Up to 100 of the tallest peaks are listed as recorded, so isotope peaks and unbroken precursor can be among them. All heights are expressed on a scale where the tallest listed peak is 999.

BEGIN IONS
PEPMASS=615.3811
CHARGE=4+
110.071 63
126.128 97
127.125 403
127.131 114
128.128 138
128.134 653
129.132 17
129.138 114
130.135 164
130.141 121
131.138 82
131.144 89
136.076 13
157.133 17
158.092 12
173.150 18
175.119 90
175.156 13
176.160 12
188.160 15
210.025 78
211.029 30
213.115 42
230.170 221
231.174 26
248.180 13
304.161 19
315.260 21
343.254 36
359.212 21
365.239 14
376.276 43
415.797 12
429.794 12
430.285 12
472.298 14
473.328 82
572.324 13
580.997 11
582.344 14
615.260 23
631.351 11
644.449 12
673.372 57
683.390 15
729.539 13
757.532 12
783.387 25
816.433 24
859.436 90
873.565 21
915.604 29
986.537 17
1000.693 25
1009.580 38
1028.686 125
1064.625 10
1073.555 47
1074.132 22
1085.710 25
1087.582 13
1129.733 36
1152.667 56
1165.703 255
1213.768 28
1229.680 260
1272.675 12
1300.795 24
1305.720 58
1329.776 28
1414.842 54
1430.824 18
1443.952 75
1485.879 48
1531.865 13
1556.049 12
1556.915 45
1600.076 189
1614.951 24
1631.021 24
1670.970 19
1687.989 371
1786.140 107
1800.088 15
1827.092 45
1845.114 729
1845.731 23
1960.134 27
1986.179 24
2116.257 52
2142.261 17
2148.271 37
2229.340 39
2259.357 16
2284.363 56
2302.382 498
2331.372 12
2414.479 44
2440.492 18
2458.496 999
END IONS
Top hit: [+229.1629]-ISQDADLK[+229.1629]TPTK[+229.1629]PK[+229.1629] [very high]
Matched intensity: 52% | Bond coverage: 9 of 13 | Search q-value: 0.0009 | Protein match: Ankycorbin (RAI14, Q9P0K7) | Residues: 241-254 | Organism: Homo sapiens | Stretches of unproven order: Q3-D4, A5-D6, L7-K8, P10-T11
Fragment ions:
ion	m/z
prec	2458.496
reporter ion	128.134
reporter ion	127.125
whole tag	230.170
y_8	1600.076
reporter ion	130.135
reporter ion	128.128
y_5	1028.686
reporter ion	130.141
reporter ion	129.138
reporter ion	127.131
y_10	1786.140
reporter ion	126.128
b_6	859.436
reporter ion	131.144
reporter ion	131.138
y_2	473.328
b_4	673.372
y_13	2116.257
y_1	376.276
y_6	1129.733
b_1	343.254
b_8	1329.776
whole tag M+1	231.174
b_12	1986.179
a_1	315.260
b_9	1430.824
reporter ion	129.132
b_2	430.285
y_3(2+)	415.797

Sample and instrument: Organism of origin: Homo sapiens. Sample conditions: material: esophageal biopsy; multiplexed: Barrett's esophagus, paired adjacent normal and non-Barrett's control biopsies. The proteins had been digested by trypsin. Measurements were performed with Q Exactive HF-X as the instrument. Fragments with a clear isotope pattern were recalculated as singly charged ions.